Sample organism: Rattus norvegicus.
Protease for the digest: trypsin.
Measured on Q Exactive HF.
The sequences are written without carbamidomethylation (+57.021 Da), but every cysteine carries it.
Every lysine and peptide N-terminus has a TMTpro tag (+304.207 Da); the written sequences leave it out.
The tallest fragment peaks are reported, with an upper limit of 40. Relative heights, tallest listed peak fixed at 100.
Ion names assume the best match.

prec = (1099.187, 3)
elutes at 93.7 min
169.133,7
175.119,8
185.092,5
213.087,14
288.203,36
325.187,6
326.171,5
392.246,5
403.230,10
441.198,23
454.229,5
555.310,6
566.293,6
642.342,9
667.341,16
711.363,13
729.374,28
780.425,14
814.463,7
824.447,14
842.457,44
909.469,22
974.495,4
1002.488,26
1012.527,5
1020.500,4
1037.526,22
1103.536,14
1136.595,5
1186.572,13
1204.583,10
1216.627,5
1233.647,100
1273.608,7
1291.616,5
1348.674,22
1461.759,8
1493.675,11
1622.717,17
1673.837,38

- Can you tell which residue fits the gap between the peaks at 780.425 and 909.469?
  Gap 129.044: glutamate (E), residue mass 129.043.

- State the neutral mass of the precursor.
  From (m/z − 1.00728) × 3 we get 3294.539 Da.

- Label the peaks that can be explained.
  y1 +R at 175.119, y2 +L at 288.203, y3 +D at 403.230, y4 +Y at 566.293, y5 +T at 667.341, y6 +L at 780.425, y7 +E at 909.469, y8 +Q at 1037.526, y9 +V at 1136.595, y10 +P at 1233.647, y11 +D at 1348.674, y12 +L at 1461.759, y14 +PD at 1673.837, b1 +S at 392.246, b2 +Y at 555.310, b3 +S at 642.342, b4 +S at 729.374, b5 +I at 842.457, b6 +C at 1002.488, b7 +T at 1103.536, b8 +T at 1204.583, b9 +S at 1291.616, b11 +SD at 1493.675, b12 +E at 1622.717, y8-NH3 at 1020.500, y10-NH3 at 1216.627, b4-H2O at 711.363, b5-H2O at 824.447, b8-H2O at 1186.572, b9-H2O at 1273.608, a5 at 814.463, a6 at 974.495, int. PD-CO at 185.092, int. PD at 213.087, int. PVQ at 325.187, int. PDL at 326.171, int. PDLD at 441.198, int. PVQE at 454.229

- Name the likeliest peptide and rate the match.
  1. SYSSICTTSSDEPDLDPVQELTYDLR [99%]